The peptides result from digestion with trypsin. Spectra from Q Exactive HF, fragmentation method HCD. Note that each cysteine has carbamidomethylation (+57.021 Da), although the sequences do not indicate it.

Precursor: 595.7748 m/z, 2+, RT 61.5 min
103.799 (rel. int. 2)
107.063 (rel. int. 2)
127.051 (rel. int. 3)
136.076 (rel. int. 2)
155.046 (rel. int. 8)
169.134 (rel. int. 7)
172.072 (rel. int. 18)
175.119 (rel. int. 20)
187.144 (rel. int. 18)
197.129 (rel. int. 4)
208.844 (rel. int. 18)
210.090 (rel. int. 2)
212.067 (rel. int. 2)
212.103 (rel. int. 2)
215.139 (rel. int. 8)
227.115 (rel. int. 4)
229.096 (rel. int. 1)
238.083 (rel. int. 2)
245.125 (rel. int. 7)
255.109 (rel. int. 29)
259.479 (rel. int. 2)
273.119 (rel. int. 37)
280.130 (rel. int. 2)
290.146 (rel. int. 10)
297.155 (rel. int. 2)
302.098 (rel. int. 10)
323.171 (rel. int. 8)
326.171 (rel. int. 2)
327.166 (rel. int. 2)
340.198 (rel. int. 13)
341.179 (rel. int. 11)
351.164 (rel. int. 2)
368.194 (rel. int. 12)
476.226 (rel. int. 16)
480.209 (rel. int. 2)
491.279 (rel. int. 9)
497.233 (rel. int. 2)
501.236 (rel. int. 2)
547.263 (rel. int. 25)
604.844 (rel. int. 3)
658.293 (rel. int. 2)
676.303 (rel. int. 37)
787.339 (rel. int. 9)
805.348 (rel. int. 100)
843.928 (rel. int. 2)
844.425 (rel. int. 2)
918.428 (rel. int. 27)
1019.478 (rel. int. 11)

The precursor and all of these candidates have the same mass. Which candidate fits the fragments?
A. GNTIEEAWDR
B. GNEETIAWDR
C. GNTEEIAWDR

(A)
Count of matched b and y ions: 10 for A, 6 for B and 8 for C.

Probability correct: 0.99
Fragment annotation:
| m/z | ion |
|---|---|
| 155.046 | b2-NH3 |
| 172.072 | b2 |
| 175.119 | y1 |
| 187.144 | int(TI-CO) |
| 197.129 | int(TI-H2O) |
| 215.139 | int(TI) |
| 245.125 | a3 |
| 255.109 | b3-H2O |
| 273.119 | b3 |
| 290.146 | y2 |
| 368.194 | b4-H2O |
| 476.226 | y3 |
| 497.233 | b5-H2O |
| 501.236 | y8-H2O²⁺ |
| 547.263 | y4 |
| 658.293 | y5-H2O |
| 676.303 | y5 |
| 787.339 | y6-H2O |
| 805.348 | y6 |
| 918.428 | y7 |
| 1019.478 | y8 |